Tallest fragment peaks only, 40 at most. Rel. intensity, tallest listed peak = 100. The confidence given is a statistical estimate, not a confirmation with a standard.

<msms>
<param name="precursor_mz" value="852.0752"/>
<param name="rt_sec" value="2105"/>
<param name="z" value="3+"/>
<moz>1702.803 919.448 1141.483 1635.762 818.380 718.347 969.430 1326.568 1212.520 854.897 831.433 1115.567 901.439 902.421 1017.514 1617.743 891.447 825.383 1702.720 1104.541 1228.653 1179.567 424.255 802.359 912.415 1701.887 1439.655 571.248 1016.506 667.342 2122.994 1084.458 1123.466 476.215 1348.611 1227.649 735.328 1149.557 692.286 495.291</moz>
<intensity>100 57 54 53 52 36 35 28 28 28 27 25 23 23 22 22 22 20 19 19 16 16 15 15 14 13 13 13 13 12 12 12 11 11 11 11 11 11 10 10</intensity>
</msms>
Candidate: LATEFSGNVPVLNAGDGSNQHPTQT (highly likely, 90%)
Formula: C108H168N32O40 | Monoisotopic mass: 2553.2096 Da | Bond coverage: 10 of 24 | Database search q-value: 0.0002 | Protein's organism: Escherichia coli
What each peak is: int. PVLN at 424.255, y_9-H2O++ at 476.215, int. PVLNA at 495.291, y_11++ at 571.248, b_8-H2O at 802.359, y_16++ at 818.380, y_7 at 825.383, b_9-H2O at 901.439, b_9-NH3 at 902.421, y_8 at 912.415, b_9 at 919.448, y_9 at 969.430, b_10 at 1016.506, y_10 at 1084.458, b_11 at 1115.567, y_11-H2O at 1123.466, y_11 at 1141.483, y_12 at 1212.520, b_12 at 1228.653, y_13 at 1326.568, y_14 at 1439.655, y_16-H2O at 1617.743, y_16 at 1635.762, y_21-NH3 at 2122.994

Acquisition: The study covers Saccharomyces cerevisiae and Escherichia coli str. K-12 substr. W3110. The protease here was trypsin. Data acquired on Bruker Daltonics timsTOF series.